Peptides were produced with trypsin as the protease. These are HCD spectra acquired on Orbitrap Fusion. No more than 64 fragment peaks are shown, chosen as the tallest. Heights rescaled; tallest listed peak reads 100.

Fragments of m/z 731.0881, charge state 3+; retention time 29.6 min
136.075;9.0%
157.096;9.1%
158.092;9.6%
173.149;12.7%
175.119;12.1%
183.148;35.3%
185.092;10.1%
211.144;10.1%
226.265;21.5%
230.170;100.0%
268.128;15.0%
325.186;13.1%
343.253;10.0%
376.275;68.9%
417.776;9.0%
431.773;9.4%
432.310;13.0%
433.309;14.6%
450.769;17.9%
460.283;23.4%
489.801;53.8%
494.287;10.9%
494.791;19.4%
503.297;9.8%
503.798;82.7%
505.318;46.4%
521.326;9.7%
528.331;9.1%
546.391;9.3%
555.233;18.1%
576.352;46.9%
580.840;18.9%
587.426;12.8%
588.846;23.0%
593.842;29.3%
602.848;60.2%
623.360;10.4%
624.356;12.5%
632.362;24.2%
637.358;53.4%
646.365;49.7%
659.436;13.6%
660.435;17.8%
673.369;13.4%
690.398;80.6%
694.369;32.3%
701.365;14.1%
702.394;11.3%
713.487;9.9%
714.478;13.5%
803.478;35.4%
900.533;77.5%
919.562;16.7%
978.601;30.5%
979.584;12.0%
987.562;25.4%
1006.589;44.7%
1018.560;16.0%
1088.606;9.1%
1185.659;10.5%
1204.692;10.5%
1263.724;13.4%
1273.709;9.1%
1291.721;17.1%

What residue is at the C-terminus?
Lysine, written K.

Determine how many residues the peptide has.
Peptide length = 15 residues.

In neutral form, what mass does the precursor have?
2190.242 Da, found by subtracting 1.00728 from the m/z and multiplying the difference by 3.

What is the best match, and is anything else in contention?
{"(tmt)-K(tmt)SSTGSPTSPLNAEK(tmt)": "99%"}

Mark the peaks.
y1+ +K(tmt) 376.275, y2+ +E 505.318, y3+ +A 576.352, y4+ +N 690.398, y5+ +L 803.478, y6+ +P 900.533, y6++ 450.769, y7+ +S 987.562, y7++ 494.287, y8+ +T 1088.606, y9+ +P 1185.659, b1+ +(tmt)-K(tmt) 587.426, b4++ +SST 431.773, b5+ +G 919.562, b5++ 460.283, b6+ +S 1006.589, b6++ 503.798, b8+ +PT 1204.692, b8++ 602.848, b9+ +S 1291.721, b9++ 646.365, y4-NH3+ 673.369, b6-H2O++ 494.791, b8-H2O++ 593.842, b9-H2O+ 1273.709, b9-H2O++ 637.358, a6+ 978.601, a9+ 1263.724, internal-SP-CO 157.096, internal-PL-CO 183.148, internal-SP 185.092, internal-PL 211.144, internal-PLN 325.186, cleaved tag 230.170